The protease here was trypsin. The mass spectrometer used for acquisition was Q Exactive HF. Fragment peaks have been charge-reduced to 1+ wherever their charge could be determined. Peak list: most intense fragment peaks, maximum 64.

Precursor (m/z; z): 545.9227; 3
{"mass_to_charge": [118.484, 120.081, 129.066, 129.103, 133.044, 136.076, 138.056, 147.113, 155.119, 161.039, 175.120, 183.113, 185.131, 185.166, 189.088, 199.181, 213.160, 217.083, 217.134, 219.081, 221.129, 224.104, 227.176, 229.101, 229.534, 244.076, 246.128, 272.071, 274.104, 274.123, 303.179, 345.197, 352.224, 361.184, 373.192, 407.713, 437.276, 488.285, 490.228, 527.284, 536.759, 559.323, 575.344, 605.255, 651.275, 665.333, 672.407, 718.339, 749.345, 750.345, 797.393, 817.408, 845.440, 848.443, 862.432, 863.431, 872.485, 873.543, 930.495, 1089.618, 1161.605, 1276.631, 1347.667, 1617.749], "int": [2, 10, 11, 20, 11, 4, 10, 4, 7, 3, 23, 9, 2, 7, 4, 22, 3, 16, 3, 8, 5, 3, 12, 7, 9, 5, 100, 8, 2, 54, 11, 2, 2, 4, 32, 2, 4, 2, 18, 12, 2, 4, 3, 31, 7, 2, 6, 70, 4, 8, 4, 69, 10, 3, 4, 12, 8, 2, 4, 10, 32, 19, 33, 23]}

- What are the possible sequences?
  QC[+57.0215]ADSFIPREEQR
ID confidence: near certain
Other contenders: none found

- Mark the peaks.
  y1 = 175.120 | y2 = 303.179 | y6^2 = 407.713 | y9 = 1161.605 | y10 = 1276.631 | y11 = 1347.667 | y6-NH3 = 797.393 | y11-H2O^2 = 665.333 | b2-NH3 = 272.071 | imm F = 120.081 | imm C(cam) = 133.044

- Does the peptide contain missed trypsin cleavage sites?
  1 found, after R9.

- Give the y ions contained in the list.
  y1, y2, y6, y9, y10 and y11.